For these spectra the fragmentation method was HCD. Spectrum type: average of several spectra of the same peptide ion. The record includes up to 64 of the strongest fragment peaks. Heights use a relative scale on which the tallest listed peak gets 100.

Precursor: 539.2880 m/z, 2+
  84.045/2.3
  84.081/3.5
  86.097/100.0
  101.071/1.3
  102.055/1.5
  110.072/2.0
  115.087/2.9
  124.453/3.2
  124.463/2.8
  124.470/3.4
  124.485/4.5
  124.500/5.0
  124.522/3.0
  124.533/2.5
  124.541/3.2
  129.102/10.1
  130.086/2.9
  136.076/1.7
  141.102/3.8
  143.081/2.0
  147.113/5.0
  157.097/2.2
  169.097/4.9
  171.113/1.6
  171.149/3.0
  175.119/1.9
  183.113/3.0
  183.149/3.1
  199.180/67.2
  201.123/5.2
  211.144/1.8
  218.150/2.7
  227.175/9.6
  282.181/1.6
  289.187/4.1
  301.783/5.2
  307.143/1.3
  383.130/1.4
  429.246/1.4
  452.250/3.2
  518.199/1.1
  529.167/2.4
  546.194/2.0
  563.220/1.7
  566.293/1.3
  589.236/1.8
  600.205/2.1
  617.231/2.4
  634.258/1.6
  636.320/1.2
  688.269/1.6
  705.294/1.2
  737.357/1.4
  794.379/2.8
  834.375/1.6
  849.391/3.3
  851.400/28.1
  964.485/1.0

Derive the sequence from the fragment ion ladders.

The precursor m/z of 539.2880 at charge 2+ translates to a neutral mass of 1076.561 Da.

y ladder as read from the C-terminus, with water plus a proton (19.018) as the base:
y1 147.113: +128.095 = K
y2 218.150: +71.037 = A
y3 289.187: +71.037 = A
y4 452.250: +163.063 = Y
y5 566.293: +114.043 = N
y7 737.357: +171.064 = a gap, perhaps G + N
y8 794.379: +57.022 = G
y9 851.400: +57.021 = G
y10 964.485: +113.085 = L/I
Step from the final y ion to the whole peptide (MH+): 113.08 = L/I

Reading, N- to C-terminus: LLGG(171.064 Da)NYAAK (unresolved stretches are given as masses). L stands for leucine or isoleucine, which have the same mass.

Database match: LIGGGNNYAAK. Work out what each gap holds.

171.064 Da is GN, whose residues add up to 171.064.
Calculated mass 1076.561 Da; observed 1076.561 Da.

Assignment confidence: 99%
Fragment annotation: 147.113 is y1+; 218.150 is y2+; 289.187 is y3+; 452.250 is y4+; 566.293 is y5+; 737.357 is y7+; 794.379 is y8+; 851.400 is y9+; 964.485 is y10+; 227.175 is b2+; 129.102 is y1-H2O+; 130.086 is y1-NH3+; 201.123 is y2-NH3+; 834.375 is y9-NH3+; 199.180 is a2+; 115.087 is internal AA-CO; 143.081 is internal AA; 171.113 is internal IG; 84.081 is imm. K-NH3; 86.097 is imm. L/I; 136.076 is imm. Y